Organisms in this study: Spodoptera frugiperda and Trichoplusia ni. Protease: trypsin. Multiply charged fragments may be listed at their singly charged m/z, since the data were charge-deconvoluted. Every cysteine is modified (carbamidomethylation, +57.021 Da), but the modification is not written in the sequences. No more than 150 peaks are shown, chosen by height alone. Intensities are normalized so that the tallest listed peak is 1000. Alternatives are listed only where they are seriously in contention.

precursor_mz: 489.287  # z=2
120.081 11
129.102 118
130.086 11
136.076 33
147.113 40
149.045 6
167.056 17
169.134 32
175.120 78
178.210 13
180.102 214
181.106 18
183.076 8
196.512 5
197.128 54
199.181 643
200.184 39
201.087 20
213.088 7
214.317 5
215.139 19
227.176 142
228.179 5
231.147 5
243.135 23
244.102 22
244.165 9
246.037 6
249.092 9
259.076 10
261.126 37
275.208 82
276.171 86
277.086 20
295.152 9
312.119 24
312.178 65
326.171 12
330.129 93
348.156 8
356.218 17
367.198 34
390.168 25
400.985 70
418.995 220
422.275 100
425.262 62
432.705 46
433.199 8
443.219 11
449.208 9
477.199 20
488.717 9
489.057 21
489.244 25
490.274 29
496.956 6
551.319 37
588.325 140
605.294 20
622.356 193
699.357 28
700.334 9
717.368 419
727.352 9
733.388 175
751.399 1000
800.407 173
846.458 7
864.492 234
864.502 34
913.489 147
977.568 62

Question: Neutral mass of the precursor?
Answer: Multiplying (m/z − 1.00728) by 2 gives a neutral mass of 976.559 Da.

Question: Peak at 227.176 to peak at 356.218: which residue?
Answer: The residue matching the gap of 129.042 is glutamate (E), residue mass 129.043.

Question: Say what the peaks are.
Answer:
* 147.113 = y1 +K
* 275.208 = y2 +K
* 422.275 = y3 +F
* 551.319 = y4 +E
* 622.356 = y5 +A
* 751.399 = y6 +E
* 227.176 = b2 +LI
* 356.218 = b3 +E
* 129.102 = y1-H2O
* 130.086 = y1-NH3
* 733.388 = y6-H2O
* 367.198 = y6-H2O^2
* 199.181 = a2
* 977.568 = prec
* 183.076 = internal-EA-H2O
* 201.087 = internal-EA
* 215.139 = internal-IE-CO
* 243.135 = internal-IE
* 276.171 = internal-FK
* 312.119 = internal-EAE-H2O
* 330.129 = internal-EAE
* 348.156 = internal-AEF
* 477.199 = internal-EAEF
* 120.081 = imm. F
* 200.184 = a2 M+1
* 228.179 = b2 M+1

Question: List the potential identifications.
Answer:
  LIEAEFKK, 0.99

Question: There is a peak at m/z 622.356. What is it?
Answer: That's y5 at m/z 622.356, in other words the last 5 residues (AEFKK), charge 1+.

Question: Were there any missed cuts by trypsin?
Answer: 1, after K7.